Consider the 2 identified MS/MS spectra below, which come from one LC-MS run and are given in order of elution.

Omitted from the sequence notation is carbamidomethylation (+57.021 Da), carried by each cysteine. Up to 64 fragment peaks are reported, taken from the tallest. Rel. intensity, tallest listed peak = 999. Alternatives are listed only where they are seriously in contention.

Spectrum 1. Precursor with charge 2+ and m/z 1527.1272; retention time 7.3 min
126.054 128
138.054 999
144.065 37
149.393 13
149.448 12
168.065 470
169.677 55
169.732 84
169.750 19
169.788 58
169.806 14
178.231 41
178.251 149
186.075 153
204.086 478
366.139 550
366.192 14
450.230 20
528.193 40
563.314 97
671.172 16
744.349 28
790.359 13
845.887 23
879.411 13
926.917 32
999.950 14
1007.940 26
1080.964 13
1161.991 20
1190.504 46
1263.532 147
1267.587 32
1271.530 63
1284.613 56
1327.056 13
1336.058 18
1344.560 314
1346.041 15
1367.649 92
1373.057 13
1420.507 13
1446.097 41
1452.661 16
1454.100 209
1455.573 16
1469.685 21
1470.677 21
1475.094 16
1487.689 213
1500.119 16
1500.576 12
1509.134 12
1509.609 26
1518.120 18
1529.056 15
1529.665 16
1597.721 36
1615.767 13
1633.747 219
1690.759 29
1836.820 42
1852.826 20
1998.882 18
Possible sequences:
1. YKN(HexNAc4Hex5Fuc1)NSDISSTR (0.90)
Peak assignments:
m/z 138.054: HexNAc fragment
m/z 144.065: HexNAc fragment
m/z 168.065: HexNAc-2H2O
m/z 186.075: HexNAc-H2O
m/z 204.086: HexNAc
m/z 366.139: HexHexNAc
m/z 450.230: y4
m/z 528.193: Hex2HexNAc
m/z 563.314: y5
m/z 744.349: Y1++
m/z 845.887: Y2++
m/z 879.411: y8
m/z 926.917: Y3++
m/z 1007.940: Y4++
m/z 1284.613: Y0
m/z 1487.689: Y1
m/z 1633.747: Y1+Fuc
m/z 1690.759: Y2
m/z 1836.820: Y2+Fuc
m/z 1852.826: Y3

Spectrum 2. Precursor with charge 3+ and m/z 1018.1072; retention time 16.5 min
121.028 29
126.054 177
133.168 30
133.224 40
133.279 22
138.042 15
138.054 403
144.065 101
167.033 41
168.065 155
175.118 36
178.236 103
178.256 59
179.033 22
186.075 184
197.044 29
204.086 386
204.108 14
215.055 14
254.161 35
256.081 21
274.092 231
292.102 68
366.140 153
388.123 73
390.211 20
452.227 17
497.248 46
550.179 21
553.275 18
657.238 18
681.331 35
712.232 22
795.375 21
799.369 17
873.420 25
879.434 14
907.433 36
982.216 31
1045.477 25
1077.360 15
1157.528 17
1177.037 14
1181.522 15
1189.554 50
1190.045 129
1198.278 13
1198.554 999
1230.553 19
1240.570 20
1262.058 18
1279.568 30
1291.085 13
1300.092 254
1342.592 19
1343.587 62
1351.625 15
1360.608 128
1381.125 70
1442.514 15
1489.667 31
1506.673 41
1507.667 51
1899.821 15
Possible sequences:
1. RPGGEPSPEGTTGQSYNQYSQR + O-linked sugar of composition HexNAc1Hex1NeuAc1 (+656.228 Da) (site open) (0.90)
Peak assignments:
m/z 138.054: HexNAc fragment
m/z 144.065: HexNAc fragment
m/z 168.065: HexNAc-2H2O
m/z 175.118: y1
m/z 186.075: HexNAc-H2O
m/z 204.086: HexNAc
m/z 254.161: b2
m/z 274.092: NeuAc-H2O
m/z 292.102: NeuAc
m/z 366.140: HexHexNAc
m/z 390.211: y3
m/z 497.248: b5
m/z 553.275: y4
m/z 657.238: HexHexNAcNeuAc
m/z 681.331: b7
m/z 795.375: y6
m/z 799.369: Y0+++
m/z 879.434: a9
m/z 907.433: b9
m/z 1045.477: y8
m/z 1198.554: Y0++
m/z 1230.553: y10
m/z 1300.092: Y1++
m/z 1351.625: b14
m/z 1489.667: y13

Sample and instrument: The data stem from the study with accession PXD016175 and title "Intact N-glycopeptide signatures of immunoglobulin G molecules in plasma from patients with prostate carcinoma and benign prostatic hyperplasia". Digestion of the proteins employed trypsin. MS/MS on Orbitrap Fusion Lumos, fragmentation by HCD.